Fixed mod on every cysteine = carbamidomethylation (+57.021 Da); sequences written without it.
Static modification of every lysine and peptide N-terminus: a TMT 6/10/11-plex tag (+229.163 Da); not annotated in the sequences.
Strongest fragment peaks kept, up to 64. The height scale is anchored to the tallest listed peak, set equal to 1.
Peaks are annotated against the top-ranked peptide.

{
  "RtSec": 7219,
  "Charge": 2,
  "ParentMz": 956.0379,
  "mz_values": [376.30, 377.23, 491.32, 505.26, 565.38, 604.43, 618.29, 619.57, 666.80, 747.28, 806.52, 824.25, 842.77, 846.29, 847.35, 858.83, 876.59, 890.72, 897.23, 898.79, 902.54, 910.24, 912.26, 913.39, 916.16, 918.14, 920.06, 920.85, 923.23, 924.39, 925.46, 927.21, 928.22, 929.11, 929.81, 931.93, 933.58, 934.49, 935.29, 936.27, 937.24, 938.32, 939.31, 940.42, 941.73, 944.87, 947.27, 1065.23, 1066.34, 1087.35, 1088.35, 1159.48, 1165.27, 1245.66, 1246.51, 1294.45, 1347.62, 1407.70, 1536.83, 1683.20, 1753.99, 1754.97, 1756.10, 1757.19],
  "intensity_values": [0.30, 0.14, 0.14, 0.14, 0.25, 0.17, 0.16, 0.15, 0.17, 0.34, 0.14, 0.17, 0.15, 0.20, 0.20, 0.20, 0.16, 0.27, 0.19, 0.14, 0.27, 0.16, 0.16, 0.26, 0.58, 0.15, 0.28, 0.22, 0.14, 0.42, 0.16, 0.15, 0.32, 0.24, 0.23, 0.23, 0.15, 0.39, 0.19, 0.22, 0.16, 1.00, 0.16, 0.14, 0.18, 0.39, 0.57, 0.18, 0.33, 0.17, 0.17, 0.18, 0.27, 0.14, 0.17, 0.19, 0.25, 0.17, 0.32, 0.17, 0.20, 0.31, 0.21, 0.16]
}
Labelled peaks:
- 376.30: y1 +K
- 505.26: y2 +E
- 618.29: y3 +L
- 747.28: y4 +E
- 846.29: y5 +V
- 1245.66: y9
- 565.38: b3 +TAY
- 806.52: b6-H2O
- 934.49: b7-H2O
- 947.27: prec-H2O++
- 935.29: b7-H2O 13C
Suggested sequence: TAYTSAQLVELEK
ID confidence: high, 90%
Mods: only the fixed ones
Calculated mass: 1910.0766 Da
Error: -8.0 ppm
Intensity explained: 19%
Cleavages seen: 7 of 12
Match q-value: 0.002
Stretches of unproven order: T1-Y3, S5-L8

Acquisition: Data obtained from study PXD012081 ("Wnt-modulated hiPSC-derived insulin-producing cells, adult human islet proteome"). Taxonomy: Homo sapiens. Experimental condition: run type: fraction series; material: hiPSC-derived pancreatic endocrine cells and adult pancreatic islets (mixed in TMT pool); extract: basic pH reversed-phase peptide fraction. Proteins were proteolysed with trypsin. Note that the data were acquired on Orbitrap Fusion with CID fragmentation. Fragment masses are of low resolution, good to about 0.5 m/z.